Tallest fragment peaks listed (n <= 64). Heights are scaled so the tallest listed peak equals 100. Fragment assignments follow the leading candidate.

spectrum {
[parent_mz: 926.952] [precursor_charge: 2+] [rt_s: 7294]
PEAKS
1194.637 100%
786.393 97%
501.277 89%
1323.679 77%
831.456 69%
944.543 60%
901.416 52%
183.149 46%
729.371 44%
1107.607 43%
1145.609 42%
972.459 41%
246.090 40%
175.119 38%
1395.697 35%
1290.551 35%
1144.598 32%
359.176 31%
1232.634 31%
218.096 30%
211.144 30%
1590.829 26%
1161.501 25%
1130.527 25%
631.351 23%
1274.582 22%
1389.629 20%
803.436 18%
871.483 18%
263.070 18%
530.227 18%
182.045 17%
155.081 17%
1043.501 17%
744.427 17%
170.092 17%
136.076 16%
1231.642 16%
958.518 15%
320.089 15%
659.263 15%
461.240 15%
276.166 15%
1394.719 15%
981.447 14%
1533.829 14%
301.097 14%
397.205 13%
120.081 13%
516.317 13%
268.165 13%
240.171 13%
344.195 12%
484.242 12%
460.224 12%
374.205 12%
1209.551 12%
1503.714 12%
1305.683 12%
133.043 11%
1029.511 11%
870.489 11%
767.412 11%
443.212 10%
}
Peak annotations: 175.119 (y1 +R), 516.317 (y4 +EVI), 744.427 (y6 +ID), 831.456 (y7 +S), 944.543 (y8 +L), 1107.607 (y9 +Y), 1194.637 (y10 +S), 1323.679 (y11 +E), 1533.829 (y13 +PI), 767.412 (y13^2), 1590.829 (y14 +G), 263.070 (b2 +DM[+15.9949]), 320.089 (b3 +G), 530.227 (b5 +PI), 659.263 (b6 +E), 1305.683 (y11-H2O), 268.165 (int. GPI), 136.076 (Imm-Y)
Suggested sequence: DM[+15.9949]GPIESYLSIDEVIR, probability 0.90; or DM[+15.9949]GPIESYLSIEEVVR, probability 0.05
More than one peptide fits the precursor and some of the fragments.
Mods: oxidation on M2; Elemental formula: C80H129N19O29S; Monoisotopic mass: 1851.8924 Da; Intensity explained: 33%; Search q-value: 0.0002; Observed mass: 1851.889 Da
Likely interfering peptide: NMITGAAQMDGAILVC[+57.0215]SAADGPMPQTR, charge 3, m/z 926.09; its peaks: 246.090 (b2), 276.166 (y2), 359.176 (b3), 460.224 (b4), 501.277 (y4), 729.371 (y6), 786.393 (y7), 901.416 (y8), 972.459 (y9), 1043.501 (y10), 1130.527 (y11), 1161.501 (b12), 1274.582 (b13), 1290.551 (y12), 1389.629 (y13)

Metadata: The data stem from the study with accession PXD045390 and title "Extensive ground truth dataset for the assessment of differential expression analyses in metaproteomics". Peptides were generated by digestion with trypsin. Instrument and fragmentation method: Orbitrap Exploris 480, HCD.